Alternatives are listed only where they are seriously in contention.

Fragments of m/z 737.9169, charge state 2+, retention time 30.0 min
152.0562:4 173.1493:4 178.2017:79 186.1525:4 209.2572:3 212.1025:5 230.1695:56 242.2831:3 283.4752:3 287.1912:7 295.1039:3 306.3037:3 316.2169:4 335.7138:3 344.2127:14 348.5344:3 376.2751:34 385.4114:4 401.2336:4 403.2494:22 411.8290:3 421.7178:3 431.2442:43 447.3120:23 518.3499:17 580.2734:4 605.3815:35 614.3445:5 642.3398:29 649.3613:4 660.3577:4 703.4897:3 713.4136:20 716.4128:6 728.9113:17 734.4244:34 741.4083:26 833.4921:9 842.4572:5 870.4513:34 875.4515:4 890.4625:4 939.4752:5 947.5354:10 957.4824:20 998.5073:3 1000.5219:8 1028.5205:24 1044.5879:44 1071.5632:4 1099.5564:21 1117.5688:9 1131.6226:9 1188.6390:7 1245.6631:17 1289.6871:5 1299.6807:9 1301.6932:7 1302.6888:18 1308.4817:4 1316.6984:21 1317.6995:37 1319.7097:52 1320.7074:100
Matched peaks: y1 at 376.28 | y2 at 447.31 | y3 at 518.35 | y4 at 605.38 | y5 at 734.42 | y6 at 833.49 | y7 at 947.54 | y8 at 1044.59 | y9 at 1131.62 | y10 at 1188.64 | b1 at 287.19 | b2 at 344.21 | b3 at 431.24 | b5 at 642.34 | b6 at 741.41 | b7 at 870.45 | b8 at 957.48 | b9 at 1028.52 | b10 at 1099.56 | y5-H2O at 716.41 | b8-H2O at 939.48 | a2 at 316.22 | a3 at 403.25 | a5 at 614.34 | a6 at 713.41 | a7 at 842.46 | a9 at 1000.52 | a10 at 1071.56 | precursor-H2O 2+ at 728.91 | internal-PN at 212.10 | tag ion at 230.17
Best hit: [+229.1629]-GGSPNVESAAK[+229.1629]
Est. probability: 99%
Next best: none
Molecular formula: C57[13C]8H109N15[15N]2O21 | Theoretical neutral mass: 1473.8193 Da | Precursor mass error: -0.0 ppm | Matched intensity: 58% | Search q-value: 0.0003 | Source protein: Guanine nucleotide-binding protein-like 3 (Gnl3, Q8CI11) | Location: 373-383 | Organism: Mus musculus | Precursor neutral mass: 1473.819 Da

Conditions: organism=Mus musculus. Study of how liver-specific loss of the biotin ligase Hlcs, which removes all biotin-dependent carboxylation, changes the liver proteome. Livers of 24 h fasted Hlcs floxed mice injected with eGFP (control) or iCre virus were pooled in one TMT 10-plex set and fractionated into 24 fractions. Sample conditions: run type: fraction series; material: liver; genotype: Hlcs floxed; time: 24 h fasted; tmt mix: eGFP-injected control and iCre-injected Hlcs liver knockout; fraction: 17. Digestion enzyme: trypsin. Fragmentation was carried out by HCD, with Orbitrap Fusion Lumos as the instrument.